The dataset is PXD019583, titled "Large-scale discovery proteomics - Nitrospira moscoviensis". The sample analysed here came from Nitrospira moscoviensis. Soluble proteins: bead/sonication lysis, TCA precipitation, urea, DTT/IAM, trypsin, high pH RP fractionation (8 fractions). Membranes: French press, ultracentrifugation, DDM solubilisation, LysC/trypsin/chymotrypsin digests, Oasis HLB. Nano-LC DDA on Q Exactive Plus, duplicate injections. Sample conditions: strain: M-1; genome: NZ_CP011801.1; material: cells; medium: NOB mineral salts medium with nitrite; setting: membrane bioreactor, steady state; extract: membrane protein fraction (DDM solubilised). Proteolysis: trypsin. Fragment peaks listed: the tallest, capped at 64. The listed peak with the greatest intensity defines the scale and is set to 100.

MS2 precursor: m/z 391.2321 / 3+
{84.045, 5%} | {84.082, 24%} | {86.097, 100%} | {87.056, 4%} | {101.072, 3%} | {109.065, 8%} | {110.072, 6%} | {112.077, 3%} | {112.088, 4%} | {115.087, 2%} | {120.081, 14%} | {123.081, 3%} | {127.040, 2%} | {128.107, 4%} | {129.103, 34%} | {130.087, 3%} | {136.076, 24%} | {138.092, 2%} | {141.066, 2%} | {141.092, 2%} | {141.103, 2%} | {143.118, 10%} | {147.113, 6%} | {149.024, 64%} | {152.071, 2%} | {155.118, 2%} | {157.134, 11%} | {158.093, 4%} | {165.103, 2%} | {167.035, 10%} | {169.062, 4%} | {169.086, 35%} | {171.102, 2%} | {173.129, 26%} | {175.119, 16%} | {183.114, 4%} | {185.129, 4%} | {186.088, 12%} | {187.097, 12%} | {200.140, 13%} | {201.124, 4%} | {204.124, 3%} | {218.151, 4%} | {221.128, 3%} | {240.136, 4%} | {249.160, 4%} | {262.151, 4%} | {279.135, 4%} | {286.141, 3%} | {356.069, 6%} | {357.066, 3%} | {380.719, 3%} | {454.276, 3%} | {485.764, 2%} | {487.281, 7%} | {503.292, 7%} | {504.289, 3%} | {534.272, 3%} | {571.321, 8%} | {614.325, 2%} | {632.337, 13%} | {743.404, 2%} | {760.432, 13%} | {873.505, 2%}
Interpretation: IANIKEQLSR (98%)
Elemental formula: C50H90N16O16; Calculated mass: 1170.6721 Da; Precursor mass error: +2.0 ppm; Species: Nitrospira moscoviensis; Specificity: one end was not made by the enzyme; Order not fixed by the main ion series: I1-A2, N3-I4, Q7-L8
Identified fragments: 175.12 y1 +R, 262.15 y2 +S, 503.29 y4 +QL, 632.34 y5 +E, 760.43 y6 +K, 380.72 y6^2+, 185.13 b2 +IA, 158.09 y1-17, 614.33 y5-18, 743.40 y6-17, 485.76 y8-17^2+, 157.13 a2, 84.05 imm. E-18, 84.08 imm. K-17, 86.10 imm. L/I, 87.06 imm. N, 101.07 imm. Q, 112.09 imm. R-17